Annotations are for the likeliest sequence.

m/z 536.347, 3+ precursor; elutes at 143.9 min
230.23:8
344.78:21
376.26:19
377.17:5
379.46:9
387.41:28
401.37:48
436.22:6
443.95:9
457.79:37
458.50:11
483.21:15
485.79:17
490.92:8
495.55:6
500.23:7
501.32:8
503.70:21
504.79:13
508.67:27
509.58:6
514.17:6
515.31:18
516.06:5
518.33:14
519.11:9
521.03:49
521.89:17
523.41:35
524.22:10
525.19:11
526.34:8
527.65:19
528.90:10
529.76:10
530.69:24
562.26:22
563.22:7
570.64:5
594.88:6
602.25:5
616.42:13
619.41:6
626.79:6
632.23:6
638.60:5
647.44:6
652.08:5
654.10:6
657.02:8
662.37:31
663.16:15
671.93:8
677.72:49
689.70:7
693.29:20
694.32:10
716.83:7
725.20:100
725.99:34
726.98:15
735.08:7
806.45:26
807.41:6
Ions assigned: [(376.26, "y1"), (562.26, "y2"), (693.29, "y3"), (806.45, "y4"), (344.78, "b2^2"), (401.37, "b3^2"), (457.79, "b4^2"), (523.41, "b5^2"), (616.42, "b6^2"), (530.69, "prec-18^3"), (377.17, "y1+i"), (563.22, "y2+i"), (694.32, "y3+i"), (807.41, "y4+i")]
Peptide call: [+229.1629]-K[+229.1629]TIIMWK[+229.1629] (98%)
Modified residues: a TMT 6/10/11-plex tag on the N-terminus, a TMT 6/10/11-plex tag on K1 and a TMT 6/10/11-plex tag on K7 | Formula: C68[13C]12H134N13[15N]3O15S | Calculated monoisotopic mass: 1606.0249 Da | Bonds covered: 5 of 6 | Source protein: Small ribosomal subunit protein RACK1 (Rack1, P63245) | Neutral mass: 1606.019 Da | Order taken from the database: K1-T2

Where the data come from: The sample was sourced from Rattus norvegicus. Sample conditions: strain: Han Wistar (RjHan:WI); time: 12 weeks on diet; diet: CDAA and CSAA animals mixed in one TMT plex. The enzyme used for digestion was trypsin. For these measurements the instrument was Orbitrap Fusion Lumos and fragmentation was done by CID. Fragment m/z values are accurate only to about 0.5.